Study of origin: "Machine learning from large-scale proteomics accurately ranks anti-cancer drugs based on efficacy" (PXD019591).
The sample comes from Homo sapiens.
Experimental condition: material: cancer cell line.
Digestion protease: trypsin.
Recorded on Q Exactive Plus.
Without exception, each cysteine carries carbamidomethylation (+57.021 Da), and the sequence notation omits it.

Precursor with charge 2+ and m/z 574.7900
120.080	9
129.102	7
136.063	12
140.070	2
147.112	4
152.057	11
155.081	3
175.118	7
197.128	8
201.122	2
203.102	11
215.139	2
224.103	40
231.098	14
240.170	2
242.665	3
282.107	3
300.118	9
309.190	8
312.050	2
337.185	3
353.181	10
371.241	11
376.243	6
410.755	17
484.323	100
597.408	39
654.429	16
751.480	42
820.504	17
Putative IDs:
1. TES[Phospho]PGIPVRI - 0.99
Elemental formula: C47H82N13O18P | Monoisotopic mass: 1147.5638 Da | Mass error: +1.4 ppm | Bond coverage: 5 of 9 | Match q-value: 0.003 | Source protein: Zinc finger protein 362 (ZNF362, Q5T0B9) | Residues: 408-417 | Protein's organism: Homo sapiens | Observed mass: 1147.565 Da
Labelled peaks: {"PG internal": 155.08, "PV internal": 197.13, "a(2)": 203.10, "b(2)": 231.10, "b(3)-H3PO4": 300.12, "y(7)^2": 376.24, "y(8)-H3PO4^2": 410.76, "y(4)": 484.32, "y(5)": 597.41, "y(6)": 654.43, "y(7)": 751.48, "y(8)-H3PO4": 820.50}